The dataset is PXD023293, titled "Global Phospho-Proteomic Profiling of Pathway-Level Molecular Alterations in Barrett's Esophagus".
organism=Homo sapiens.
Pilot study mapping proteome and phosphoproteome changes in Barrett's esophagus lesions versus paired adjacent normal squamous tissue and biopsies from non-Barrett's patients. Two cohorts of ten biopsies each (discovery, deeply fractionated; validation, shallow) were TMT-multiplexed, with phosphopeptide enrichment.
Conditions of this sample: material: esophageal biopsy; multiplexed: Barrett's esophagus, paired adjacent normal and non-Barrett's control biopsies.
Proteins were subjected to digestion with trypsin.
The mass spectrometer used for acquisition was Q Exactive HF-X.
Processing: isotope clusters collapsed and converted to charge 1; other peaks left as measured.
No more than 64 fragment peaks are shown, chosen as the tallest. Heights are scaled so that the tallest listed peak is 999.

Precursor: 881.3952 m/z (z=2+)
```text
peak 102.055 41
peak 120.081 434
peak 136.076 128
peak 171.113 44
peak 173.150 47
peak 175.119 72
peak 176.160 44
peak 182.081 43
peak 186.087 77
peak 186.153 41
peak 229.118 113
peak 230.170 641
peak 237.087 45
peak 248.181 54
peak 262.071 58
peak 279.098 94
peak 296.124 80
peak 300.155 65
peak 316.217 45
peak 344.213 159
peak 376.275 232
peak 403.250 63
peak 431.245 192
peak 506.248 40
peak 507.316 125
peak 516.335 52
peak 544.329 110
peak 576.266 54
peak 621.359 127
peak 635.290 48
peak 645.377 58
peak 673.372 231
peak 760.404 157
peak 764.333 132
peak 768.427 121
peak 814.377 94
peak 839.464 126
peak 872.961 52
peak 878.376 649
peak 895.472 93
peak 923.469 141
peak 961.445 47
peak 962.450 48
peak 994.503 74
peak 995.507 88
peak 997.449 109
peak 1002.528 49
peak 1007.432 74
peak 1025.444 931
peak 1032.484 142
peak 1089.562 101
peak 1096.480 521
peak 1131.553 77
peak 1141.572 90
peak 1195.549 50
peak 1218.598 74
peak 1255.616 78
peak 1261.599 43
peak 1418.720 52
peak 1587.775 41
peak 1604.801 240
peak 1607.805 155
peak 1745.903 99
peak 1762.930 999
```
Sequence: [+229.1629]-EM[+15.9949]EENFAVEAANY
Assignment confidence: 99%
Could also be: none close
Mods: a TMT 6/10/11-plex tag on the N-terminus and oxidation on M2
Calculated monoisotopic mass: 1760.7766 Da
Explained intensity: 48%
Backbone bonds with an ion: 9 of 12
Source protein: Vimentin (VIM, P08670)
Residues the ladder does not order: E1-M2, E9-A11
Explained peaks: imm E = 102.055; imm F = 120.081; imm Y = 136.076; y(1) = 182.081; whole tag = 230.170; y(2)-NH3 = 279.098; y(2) = 296.124; int(AVE) = 300.155; b(2) = 506.248; b(3) = 635.290; b(4) = 764.333; b(5)-CH4SO = 814.377; b(5) = 878.376; b(6)-CH4SO = 961.445; b(6)-CH4SO iso1 = 962.450; a(6) = 997.449; b(6)-H2O = 1007.432; b(6) = 1025.444; b(7)-CH4SO = 1032.484; b(7) = 1096.480; b(8)-CH4SO = 1131.553; b(8) = 1195.549